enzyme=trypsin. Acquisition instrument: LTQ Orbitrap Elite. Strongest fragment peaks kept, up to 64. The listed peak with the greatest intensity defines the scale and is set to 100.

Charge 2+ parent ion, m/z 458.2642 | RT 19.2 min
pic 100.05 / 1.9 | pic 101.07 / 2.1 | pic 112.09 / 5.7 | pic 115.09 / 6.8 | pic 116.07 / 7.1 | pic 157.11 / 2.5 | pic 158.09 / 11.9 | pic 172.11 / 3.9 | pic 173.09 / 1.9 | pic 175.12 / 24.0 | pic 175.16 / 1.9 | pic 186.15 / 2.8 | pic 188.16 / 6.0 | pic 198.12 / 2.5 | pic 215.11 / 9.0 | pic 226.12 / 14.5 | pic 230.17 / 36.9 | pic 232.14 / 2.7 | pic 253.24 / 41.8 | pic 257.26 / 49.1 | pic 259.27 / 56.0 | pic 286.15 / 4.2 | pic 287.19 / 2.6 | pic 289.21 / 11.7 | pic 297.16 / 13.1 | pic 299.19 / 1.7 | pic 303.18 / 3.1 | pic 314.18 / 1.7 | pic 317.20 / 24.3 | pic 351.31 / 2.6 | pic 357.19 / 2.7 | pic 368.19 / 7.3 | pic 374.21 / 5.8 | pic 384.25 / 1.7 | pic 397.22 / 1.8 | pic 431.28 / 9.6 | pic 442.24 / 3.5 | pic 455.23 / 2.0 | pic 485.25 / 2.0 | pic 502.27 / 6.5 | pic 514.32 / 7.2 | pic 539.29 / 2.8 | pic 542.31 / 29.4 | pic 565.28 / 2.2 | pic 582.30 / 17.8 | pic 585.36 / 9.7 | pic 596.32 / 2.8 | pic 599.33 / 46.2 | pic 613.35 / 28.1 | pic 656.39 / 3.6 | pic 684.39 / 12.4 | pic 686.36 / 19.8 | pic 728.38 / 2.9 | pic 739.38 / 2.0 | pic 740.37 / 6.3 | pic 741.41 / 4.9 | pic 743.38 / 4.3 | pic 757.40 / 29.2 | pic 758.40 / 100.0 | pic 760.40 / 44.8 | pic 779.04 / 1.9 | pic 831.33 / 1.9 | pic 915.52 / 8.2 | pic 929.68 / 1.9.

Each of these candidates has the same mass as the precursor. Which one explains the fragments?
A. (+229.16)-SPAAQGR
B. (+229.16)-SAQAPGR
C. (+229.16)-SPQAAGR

C, sequence (+229.16)-SPQAAGR. Count of matched b and y ions: 7 for A, 6 for B and 11 for C.

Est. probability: 99%
What each peak is:
ion	m/z
immonium Q	101.07
immonium R-NH3	112.09
y1-H2O	157.11
y1-NH3	158.09
y1	175.12
y2-NH3	215.11
intact tag	230.17
y2	232.14
y3-NH3	286.15
a1	289.21
int. PQA	297.16
y3	303.18
b1	317.20
y4-NH3	357.19
int. PQAA	368.19
y4	374.21
y5-NH3	485.25
y5	502.27
a3	514.32
b3	542.31
y6-NH3	582.30
a4	585.36
b4-NH3	596.32
y6	599.33
b4	613.35
a5	656.39
b5	684.39
b6	741.41
precursor	915.52